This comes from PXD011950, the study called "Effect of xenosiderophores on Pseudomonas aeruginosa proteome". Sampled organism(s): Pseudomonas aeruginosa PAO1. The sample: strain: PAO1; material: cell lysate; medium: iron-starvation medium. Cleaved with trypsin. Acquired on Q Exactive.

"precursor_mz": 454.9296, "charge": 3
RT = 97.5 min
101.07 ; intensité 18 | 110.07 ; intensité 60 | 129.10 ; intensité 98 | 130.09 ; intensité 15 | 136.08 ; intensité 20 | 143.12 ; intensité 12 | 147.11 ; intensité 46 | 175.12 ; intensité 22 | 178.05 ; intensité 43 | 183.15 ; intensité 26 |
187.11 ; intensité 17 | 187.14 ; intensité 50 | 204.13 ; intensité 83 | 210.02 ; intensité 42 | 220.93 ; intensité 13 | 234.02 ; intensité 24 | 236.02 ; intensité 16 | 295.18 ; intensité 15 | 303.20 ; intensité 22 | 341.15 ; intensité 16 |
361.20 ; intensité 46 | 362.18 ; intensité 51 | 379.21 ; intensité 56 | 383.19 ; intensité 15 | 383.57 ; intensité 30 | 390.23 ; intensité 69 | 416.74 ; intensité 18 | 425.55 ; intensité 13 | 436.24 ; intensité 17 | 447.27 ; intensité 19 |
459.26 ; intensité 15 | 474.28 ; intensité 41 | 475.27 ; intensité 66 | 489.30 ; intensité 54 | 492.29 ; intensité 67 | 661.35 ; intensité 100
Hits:
1. QLHIPLGDVSVGK, 99%
Mods: none
Calculated monoisotopic mass: 1361.7667 Da
Bond coverage: 9 of 12
Protein match: Ribose-phosphate pyrophosphokinase (prs, Q9HVC5)
Protein's organism: Pseudomonas aeruginosa
Precursor neutral mass: 1361.767 Da
Residues whose order the peaks leave open: Q1-H3, G7-D8
Peak assignments: 101.07 (a1) | 110.07 (Imm-H) | 129.10 (y1-H2O) | 130.09 (y1-NH3) | 147.11 (y1) | 187.11 (y2-NH3) | 204.13 (y2) | 295.18 (b5(2+)) | 303.20 (y3) | 361.20 (b3-H2O) | 362.18 (b3-NH3) | 379.21 (b3) | 383.19 (int. PLGD) | 390.23 (y4) | 436.24 (y9(2+)) | 474.28 (b4-H2O) | 475.27 (b4-NH3) | 489.30 (y5) | 492.29 (b4) | 661.35 (y7)